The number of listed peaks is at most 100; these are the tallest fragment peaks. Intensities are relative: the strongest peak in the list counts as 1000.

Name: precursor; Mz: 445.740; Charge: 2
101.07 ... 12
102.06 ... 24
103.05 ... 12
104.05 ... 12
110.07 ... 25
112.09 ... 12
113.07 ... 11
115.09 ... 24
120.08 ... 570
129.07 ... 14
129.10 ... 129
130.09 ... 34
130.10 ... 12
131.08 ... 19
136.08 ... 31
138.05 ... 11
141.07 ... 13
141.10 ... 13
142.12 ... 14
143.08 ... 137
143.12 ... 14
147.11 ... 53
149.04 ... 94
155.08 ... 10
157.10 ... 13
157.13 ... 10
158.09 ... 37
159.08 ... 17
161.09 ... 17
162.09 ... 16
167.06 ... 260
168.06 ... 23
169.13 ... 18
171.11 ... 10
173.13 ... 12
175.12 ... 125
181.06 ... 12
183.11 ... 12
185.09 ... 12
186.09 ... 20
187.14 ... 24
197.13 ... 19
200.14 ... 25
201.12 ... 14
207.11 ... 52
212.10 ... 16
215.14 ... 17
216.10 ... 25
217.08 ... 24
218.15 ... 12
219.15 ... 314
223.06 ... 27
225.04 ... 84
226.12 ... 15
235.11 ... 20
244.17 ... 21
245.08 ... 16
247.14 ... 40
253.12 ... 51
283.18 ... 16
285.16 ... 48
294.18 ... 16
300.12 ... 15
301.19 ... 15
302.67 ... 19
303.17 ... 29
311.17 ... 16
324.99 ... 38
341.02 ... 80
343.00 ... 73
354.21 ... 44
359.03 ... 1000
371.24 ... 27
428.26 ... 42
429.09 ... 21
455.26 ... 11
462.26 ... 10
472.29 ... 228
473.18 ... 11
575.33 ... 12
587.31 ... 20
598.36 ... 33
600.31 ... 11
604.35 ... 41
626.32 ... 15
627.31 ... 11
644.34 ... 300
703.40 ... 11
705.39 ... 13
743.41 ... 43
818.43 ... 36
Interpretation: FVGDTPVR
ID confidence: 99%
Modified residues: none | Elemental formula: C40H63N11O12 | Calculated monoisotopic mass: 889.4658 Da | Explained intensity: 37%
Peak labels:
  112.09 R-NH3 immonium
  120.08 F immonium
  158.09 y1-NH3
  175.12 y1
  219.15 a2
  247.14 b2
  285.16 y5-H2O++
  354.21 y3-NH3
  371.24 y3
  455.26 y4-NH3
  472.29 y4
  587.31 y5
  626.32 y6-H2O
  627.31 y6-NH3
  644.34 y6
  743.41 y7

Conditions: Taxon: Drosophila melanogaster. Protease for the digest: trypsin. Mass spectrometer Q Exactive, fragmentation HCD.